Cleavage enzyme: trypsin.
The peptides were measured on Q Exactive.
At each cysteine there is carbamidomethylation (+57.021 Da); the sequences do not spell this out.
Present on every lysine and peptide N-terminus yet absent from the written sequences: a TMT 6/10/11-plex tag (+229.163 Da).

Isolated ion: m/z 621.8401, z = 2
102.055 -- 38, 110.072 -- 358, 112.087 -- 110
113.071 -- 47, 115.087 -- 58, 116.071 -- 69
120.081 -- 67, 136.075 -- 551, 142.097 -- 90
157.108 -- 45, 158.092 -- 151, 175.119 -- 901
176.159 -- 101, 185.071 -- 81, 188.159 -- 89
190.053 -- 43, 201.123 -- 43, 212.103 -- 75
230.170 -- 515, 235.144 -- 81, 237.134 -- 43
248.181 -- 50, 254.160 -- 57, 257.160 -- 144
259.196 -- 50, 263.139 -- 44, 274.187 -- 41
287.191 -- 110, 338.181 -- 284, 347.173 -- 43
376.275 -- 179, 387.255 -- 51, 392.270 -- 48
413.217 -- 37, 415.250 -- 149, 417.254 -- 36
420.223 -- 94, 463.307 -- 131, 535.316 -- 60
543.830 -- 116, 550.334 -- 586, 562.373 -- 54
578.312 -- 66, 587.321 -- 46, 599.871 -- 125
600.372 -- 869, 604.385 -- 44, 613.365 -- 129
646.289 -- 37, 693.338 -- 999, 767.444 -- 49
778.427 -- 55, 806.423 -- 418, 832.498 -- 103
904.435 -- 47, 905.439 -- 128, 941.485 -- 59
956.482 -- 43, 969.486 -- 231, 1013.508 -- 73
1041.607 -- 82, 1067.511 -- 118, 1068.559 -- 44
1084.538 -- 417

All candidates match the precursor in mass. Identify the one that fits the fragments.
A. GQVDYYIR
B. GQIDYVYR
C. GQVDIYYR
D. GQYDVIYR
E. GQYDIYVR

The answer is E, GQYDIYVR.

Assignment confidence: 99%
Marked peaks: 175.119 -> y1 | 274.187 -> y2 | 550.334 -> y4 | 956.482 -> y7 | 287.191 -> b1 | 415.250 -> b2 | 578.312 -> b3 | 693.338 -> b4 | 806.423 -> b5 | 969.486 -> b6 | 1068.559 -> b7 | 157.108 -> y1-H2O | 158.092 -> y1-NH3 | 257.160 -> y2-NH3 | 420.223 -> y3-NH3 | 259.196 -> a1 | 387.255 -> a2 | 778.427 -> a5 | 941.485 -> a6 | 235.144 -> int. YV-CO | 263.139 -> int. YV | 112.087 -> R-NH3 immonium | 136.075 -> Y immonium | 230.170 -> tag ion